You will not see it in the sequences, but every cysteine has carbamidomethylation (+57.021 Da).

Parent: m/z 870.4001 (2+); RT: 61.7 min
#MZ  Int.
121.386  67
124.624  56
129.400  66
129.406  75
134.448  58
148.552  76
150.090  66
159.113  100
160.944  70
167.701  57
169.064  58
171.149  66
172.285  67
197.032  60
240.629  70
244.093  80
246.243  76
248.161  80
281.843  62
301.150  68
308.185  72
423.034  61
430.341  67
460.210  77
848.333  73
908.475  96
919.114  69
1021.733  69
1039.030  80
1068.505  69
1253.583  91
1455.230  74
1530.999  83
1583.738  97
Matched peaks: {"y2 +TK": 248.161, "y8": 908.475, "y9 +C": 1068.505, "y11 +NA": 1253.583, "b3 +SVN": 301.150, "a2": 159.113}
Sequence: SVNEGNACLFDDAVTK - very likely
Explained intensity: 21%; Backbone bonds with an ion: 5 of 15; Neutral mass: 1738.786 Da; Order taken from the database: S1-N3, E4-G5, N6-A7, L9-V14, T15-K16

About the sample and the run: Proteolysis: trypsin. Instrument = Q Exactive.